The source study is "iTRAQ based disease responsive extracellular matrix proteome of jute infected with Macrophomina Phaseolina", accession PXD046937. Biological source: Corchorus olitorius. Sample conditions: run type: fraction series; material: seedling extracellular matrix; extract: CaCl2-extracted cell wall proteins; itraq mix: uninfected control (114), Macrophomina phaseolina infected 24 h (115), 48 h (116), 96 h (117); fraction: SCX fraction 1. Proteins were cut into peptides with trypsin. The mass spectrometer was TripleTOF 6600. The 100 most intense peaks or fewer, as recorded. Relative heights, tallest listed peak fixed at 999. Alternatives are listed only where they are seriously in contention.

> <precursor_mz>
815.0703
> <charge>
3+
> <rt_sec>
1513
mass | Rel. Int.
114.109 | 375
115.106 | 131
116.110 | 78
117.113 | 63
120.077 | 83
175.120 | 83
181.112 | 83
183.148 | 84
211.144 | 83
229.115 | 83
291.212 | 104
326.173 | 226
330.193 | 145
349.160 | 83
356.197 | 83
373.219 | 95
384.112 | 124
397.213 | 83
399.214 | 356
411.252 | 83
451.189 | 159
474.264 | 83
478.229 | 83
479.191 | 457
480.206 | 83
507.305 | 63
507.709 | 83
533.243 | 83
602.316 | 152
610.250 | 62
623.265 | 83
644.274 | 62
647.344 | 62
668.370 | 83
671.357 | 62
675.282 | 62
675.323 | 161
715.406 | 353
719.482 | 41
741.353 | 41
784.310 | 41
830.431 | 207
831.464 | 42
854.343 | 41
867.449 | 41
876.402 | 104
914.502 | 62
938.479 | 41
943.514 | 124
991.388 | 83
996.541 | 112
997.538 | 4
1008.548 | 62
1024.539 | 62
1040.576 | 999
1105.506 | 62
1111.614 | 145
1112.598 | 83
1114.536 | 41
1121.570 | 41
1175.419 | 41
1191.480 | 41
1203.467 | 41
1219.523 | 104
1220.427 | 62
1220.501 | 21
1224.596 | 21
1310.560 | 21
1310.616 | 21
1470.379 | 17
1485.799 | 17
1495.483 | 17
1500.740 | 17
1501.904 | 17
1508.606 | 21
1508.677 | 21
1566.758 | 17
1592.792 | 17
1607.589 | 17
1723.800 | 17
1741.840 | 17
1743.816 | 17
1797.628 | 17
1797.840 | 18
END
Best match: [iTRAQ4plex]-ANC[Methylthio]PVSGGDNNLAPLDIQTPTR
Certainty: 0.99
Modified residues: an iTRAQ 4-plex tag on the N-terminus and methylthio (MMTS) blocking on C3; Precursor error: +5.6 ppm; Cleavages seen: 12 of 21; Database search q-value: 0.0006; Residues whose order the peaks leave open: P4-L12, P20-T21
Interpreted peaks: 1040.576 is y9; 479.191 is b3; 114.109 is tag reporter; 715.406 is y6; 326.173 is internal PLD; 830.431 is y7; 451.189 is a3; 602.316 is y5; 330.193 is b2; 1111.614 is y10; 115.106 is tag reporter; 943.514 is y8; 373.219 is y3; 183.148 is internal PL-CO; 474.264 is y4; 175.120 is y1; 211.144 is internal PL; 356.197 is y3-NH3; 116.110 is tag reporter; 117.113 is tag reporter; 1105.506 is y21-H2O²⁺; 1114.536 is y21²⁺